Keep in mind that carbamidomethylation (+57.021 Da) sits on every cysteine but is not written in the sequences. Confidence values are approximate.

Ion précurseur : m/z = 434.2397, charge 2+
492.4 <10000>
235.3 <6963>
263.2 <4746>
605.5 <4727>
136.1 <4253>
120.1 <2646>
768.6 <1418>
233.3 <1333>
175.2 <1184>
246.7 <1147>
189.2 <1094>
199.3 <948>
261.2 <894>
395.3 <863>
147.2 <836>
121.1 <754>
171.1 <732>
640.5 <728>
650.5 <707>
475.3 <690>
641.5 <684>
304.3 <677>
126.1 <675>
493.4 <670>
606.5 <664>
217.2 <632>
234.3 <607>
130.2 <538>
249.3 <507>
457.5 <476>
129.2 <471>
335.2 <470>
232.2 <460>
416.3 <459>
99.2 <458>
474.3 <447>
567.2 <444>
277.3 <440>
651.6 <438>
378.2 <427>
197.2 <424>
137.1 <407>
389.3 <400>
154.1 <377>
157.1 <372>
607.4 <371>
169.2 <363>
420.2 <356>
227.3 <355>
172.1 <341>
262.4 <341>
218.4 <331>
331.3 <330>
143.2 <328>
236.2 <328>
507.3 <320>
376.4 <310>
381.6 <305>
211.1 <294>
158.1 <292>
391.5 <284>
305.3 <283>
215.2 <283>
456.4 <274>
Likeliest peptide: VYLPYGR
Conf.: 0.99
PTMs: none
Monoisotopic mass: 866.4650 Da
Mass error: -0.2 ppm
Backbone bonds with an ion: 6 of 6
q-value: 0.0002
Protein: Proline dehydrogenase (DR_0814, Q9RW55)
Organism: Deinococcus radiodurans
Residues the ladder does not order: none
Matched peaks:
492.4 <10000> y4
235.3 <6963> a2
263.2 <4746> b2
605.5 <4727> y5
136.1 <4253> imm(Y)
120.1 <2646> ?
768.6 <1418> y6
233.3 <1333> ?
175.2 <1184> y1
246.7 <1147> y4^2
189.2 <1094> ?
199.3 <948> ?
261.2 <894> ?
395.3 <863> y3
147.2 <836> ?
121.1 <754> ?
171.1 <732> ?
640.5 <728> ?
650.5 <707> ?
475.3 <690> y4-17
641.5 <684> ?
304.3 <677> ?
126.1 <675> ?
493.4 <670> y4 isotope
606.5 <664> y5 isotope
217.2 <632> ?
234.3 <607> ?
130.2 <538> ?
249.3 <507> ?
457.5 <476> ?
129.2 <471> ?
335.2 <470> ?
232.2 <460> y2
416.3 <459> ?
99.2 <458> ?
474.3 <447> ?
567.2 <444> ?
277.3 <440> ?
651.6 <438> ?
378.2 <427> ?
197.2 <424> ?
137.1 <407> ?
389.3 <400> ?
154.1 <377> ?
157.1 <372> ?
607.4 <371> ?
169.2 <363> ?
420.2 <356> ?
227.3 <355> ?
172.1 <341> ?
262.4 <341> ?
218.4 <331> ?
331.3 <330> ?
143.2 <328> ?
236.2 <328> ?
507.3 <320> ?
376.4 <310> b3
381.6 <305> ?
211.1 <294> ?
158.1 <292> ?
391.5 <284> ?
305.3 <283> ?
215.2 <283> y2-17
456.4 <274> ?

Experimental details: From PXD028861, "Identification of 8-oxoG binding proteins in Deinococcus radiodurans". Source species: Deinococcus radiodurans R1 = ATCC 13939 = DSM 20539. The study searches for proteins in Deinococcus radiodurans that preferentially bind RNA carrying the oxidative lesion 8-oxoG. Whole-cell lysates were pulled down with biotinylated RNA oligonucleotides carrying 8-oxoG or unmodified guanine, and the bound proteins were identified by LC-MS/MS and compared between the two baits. Experimental condition: strain: R1 (ATCC 13939); material: whole-cell lysate; genotype: wild type; treatment: 8-oxoG-modified RNA bait; medium: TGY; time: harvested at OD600 0.8; extract: RNA affinity pull-down eluate. The sample was digested using trypsin. Peptides were fragmented with HCD. Fragment m/z values are accurate only to about 0.5.